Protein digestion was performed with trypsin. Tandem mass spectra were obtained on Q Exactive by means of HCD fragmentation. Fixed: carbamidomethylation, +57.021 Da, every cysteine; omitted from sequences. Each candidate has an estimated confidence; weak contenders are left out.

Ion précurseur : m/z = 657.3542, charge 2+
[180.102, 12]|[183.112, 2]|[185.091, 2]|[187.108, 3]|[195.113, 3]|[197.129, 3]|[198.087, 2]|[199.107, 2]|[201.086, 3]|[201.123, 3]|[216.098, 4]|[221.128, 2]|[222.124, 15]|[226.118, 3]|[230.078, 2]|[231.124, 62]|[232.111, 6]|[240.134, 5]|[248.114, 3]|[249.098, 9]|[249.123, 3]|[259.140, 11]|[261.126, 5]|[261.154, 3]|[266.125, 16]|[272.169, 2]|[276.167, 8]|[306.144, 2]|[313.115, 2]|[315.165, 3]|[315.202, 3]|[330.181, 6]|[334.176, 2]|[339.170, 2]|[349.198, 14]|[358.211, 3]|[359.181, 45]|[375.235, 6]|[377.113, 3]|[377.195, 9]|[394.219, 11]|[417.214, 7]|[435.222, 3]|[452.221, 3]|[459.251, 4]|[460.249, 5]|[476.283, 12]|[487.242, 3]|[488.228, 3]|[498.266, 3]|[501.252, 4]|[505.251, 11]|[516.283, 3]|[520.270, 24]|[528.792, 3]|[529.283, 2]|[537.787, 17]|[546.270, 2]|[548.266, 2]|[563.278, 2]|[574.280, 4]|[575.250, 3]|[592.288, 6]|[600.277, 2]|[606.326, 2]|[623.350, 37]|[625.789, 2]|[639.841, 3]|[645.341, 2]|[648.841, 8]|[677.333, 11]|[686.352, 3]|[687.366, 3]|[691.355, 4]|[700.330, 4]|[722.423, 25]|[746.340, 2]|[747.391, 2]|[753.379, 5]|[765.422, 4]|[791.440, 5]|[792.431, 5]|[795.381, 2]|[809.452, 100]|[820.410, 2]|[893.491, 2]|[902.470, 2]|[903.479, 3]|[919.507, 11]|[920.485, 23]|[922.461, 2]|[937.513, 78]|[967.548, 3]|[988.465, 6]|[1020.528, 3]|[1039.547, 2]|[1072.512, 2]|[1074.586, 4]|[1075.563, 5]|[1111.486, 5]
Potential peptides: {"[Gln->pyro-Glu]-QKHQSVFTVTR": 0.99}
Calculated mass: 1312.6888 Da; Matched intensity: 67%; Cleavages seen: 8 of 10; Observed mass: 1312.694 Da; Order not fixed by the main ion series: Q1-K2, T10-R11
Peak assignments:
183.112  internal TV-H2O
187.108  internal SV
198.087  internal QS-H2O
201.123  internal TV
216.098  internal QS
221.128  internal FT-CO
222.124  b2-H2O
240.134  b2
249.123  internal FT
259.140  y2-NH3
266.125  internal HQ
276.167  y2
315.165  internal QSV
334.176  internal SVF
349.198  a3
358.211  y3-NH3
359.181  b3-H2O
375.235  y3
377.195  b3
394.219  internal KHQ
435.222  internal SVFT
459.251  y4-NH3
460.249  y8-H2O^2+
476.283  y4
487.242  b4-H2O
488.228  b4-NH3
505.251  b4
528.792  y9-H2O^2+
529.283  y9-NH3^2+
537.787  y9^2+
574.280  b5-H2O
575.250  b5-NH3
592.288  b5
606.326  y5-NH3
623.350  y5
648.841  precursor-NH3^2+
691.355  b6
722.423  y6
791.440  y7-H2O
792.431  y7-NH3
809.452  y7
820.410  b7-H2O
919.507  y8-H2O
920.485  y8-NH3
937.513  y8
1020.528  b9-H2O
1074.586  y9